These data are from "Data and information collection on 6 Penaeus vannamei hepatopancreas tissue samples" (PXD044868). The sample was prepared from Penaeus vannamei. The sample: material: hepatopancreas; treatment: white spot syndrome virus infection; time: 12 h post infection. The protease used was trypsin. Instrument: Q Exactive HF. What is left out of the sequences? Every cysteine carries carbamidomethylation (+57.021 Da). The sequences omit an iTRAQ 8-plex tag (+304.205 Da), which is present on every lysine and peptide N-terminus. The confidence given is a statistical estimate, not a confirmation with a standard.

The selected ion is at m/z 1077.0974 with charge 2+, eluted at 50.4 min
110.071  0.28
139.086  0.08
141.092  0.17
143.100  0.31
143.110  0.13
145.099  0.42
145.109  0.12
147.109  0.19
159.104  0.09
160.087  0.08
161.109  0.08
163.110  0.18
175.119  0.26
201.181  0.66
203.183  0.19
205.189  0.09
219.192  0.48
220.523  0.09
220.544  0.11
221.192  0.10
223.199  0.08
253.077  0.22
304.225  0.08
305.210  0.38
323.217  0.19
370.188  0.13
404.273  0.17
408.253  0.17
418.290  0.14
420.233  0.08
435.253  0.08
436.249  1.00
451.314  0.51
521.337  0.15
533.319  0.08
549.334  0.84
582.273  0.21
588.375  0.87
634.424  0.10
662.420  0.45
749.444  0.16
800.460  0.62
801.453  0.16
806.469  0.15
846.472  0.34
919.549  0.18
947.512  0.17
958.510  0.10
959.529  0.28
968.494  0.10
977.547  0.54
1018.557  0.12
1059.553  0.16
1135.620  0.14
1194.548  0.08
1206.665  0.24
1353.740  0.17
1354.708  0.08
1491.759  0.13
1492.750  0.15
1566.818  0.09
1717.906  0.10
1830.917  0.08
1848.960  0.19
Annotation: 451.314 y1 +K | 588.375 y2 +H | 800.460 y4 +PD | 947.512 y5 +F | 1018.557 y6 +A | 1491.759 y11 | 1717.906 y13 +LI | 436.249 b1 +M | 549.334 b2 +L | 662.420 b3 +I | 749.444 b4 +S | 806.469 b5 +G | 919.549 b6 +L | 1135.620 b8 +SE | 1206.665 b9 +A | 1353.740 b10 +F | 408.253 a1 | 521.337 a2 | 634.424 a3 | 110.071 imm H | 305.210 cleaved tag | 1492.750 y11 isotope
Candidate: MLISGLSEAFPDHK - 99%
Modified residues: only the fixed ones
Formula: C83[13C]14H157N23[15N]2O27S
Share of listed intensity explained: 49%
Neutral mass: 2152.180 Da